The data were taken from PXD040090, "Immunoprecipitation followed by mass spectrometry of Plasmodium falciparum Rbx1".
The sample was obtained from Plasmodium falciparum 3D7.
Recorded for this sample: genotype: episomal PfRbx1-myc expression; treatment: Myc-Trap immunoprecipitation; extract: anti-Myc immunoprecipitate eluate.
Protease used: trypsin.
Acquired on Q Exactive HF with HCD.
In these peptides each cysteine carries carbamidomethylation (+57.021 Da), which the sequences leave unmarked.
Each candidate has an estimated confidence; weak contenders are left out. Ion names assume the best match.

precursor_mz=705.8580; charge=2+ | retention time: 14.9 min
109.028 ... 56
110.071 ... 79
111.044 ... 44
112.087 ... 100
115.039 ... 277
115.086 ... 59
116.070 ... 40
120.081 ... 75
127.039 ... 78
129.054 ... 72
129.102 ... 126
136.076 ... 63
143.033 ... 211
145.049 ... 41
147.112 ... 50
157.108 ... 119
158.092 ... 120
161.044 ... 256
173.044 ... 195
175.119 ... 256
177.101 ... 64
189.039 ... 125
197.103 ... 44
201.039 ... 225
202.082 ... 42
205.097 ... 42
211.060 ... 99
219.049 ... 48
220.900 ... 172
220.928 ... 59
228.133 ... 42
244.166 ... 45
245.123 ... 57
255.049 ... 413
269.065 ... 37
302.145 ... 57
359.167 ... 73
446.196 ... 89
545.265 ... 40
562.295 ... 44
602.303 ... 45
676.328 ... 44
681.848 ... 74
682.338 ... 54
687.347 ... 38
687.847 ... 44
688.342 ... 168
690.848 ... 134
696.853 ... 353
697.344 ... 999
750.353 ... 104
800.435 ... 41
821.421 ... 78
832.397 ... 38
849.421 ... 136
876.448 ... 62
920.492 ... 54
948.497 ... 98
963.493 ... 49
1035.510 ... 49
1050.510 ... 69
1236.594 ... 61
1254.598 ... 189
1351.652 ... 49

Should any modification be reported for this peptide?
Negative.

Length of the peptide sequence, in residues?
15 amino acid residues.

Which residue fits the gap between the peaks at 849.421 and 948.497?
The gap is 99.076, which matches valine (V), residue mass 99.068.

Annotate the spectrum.
y1 +R = 175.119, y6 = 562.295, y10 = 876.448, y11 +S = 963.493, y12 +S = 1050.510, y14 +GF = 1254.598, b8 = 750.353, b9 +V = 849.421, b10 +V = 948.497, b11 +S = 1035.510, b14 +GGS = 1236.594, y1-H2O = 157.108, y1-NH3 = 158.092, y2-NH3 = 245.123, y3-NH3 = 302.145, y4-NH3 = 359.167, y5-NH3 = 446.196, y6-NH3 = 545.265, b2-NH3 = 197.103, b9-NH3 = 832.397, a9 = 821.421, a10 = 920.492, precursor-H2O 2+ = 696.853, precursor-NH3 2+ = 697.344, int GF-CO = 177.101, int SGG = 202.082, int GF = 205.097, imm(R-NH3) = 112.087, imm(F) = 120.081

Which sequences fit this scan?
RGFSSGSAVVSGGSR
Confidence: 0.99

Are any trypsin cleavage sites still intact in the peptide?
The missed-cleavage count is 1, with no cut after R1.